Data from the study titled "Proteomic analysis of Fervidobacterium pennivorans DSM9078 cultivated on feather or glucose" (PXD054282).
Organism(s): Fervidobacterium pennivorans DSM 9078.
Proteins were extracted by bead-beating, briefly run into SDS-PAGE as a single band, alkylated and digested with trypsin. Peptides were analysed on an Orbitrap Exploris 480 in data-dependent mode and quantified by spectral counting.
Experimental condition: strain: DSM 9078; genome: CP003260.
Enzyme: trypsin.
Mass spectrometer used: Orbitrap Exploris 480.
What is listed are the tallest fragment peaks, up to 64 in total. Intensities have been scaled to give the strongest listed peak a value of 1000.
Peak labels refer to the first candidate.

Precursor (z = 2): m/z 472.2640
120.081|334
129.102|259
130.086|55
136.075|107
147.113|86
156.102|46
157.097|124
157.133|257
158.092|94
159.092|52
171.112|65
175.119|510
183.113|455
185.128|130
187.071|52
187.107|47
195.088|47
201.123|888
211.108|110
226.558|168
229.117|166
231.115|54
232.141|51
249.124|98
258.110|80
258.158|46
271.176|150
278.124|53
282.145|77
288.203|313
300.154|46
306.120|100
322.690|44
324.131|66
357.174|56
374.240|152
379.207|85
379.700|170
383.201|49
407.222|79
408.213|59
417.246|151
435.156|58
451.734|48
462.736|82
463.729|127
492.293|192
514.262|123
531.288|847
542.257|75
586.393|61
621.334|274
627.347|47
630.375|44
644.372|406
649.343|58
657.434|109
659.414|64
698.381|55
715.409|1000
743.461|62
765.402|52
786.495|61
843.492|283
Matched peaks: 157.133: int. AL-CO, 158.092: y1-NH3, 171.112: int. VA, 175.119: y1, 185.128: int. AL, 201.123: a2, 211.108: b2-H2O, 229.117: b2, 271.176: y2-NH3, 282.145: b3-H2O, 288.203: y2, 300.154: b3, 322.690: y5(2+), 417.246: y3, 514.262: y4-NH3, 531.288: y4, 627.347: y5-NH3, 644.372: y5, 698.381: y6-NH3, 715.409: y6
Peptide: EVALNELR, 99%
Mods: none | Molecular formula: C40H70N12O14 | Precursor mass error: +0.0 ppm | Bond coverage: 6 of 7 | Protein: Hydrogenase, Fe-only (Ferpe_0862, H9UBT3) | Location: 648-655 | Neutral mass: 942.513 Da
Likely interfering peptide: VGEAIVGGIK/2 at m/z 471.78, with 147.113: y1, 157.097: b2, 357.174: b4, 374.240: y4, 586.393: y6, 843.492: y9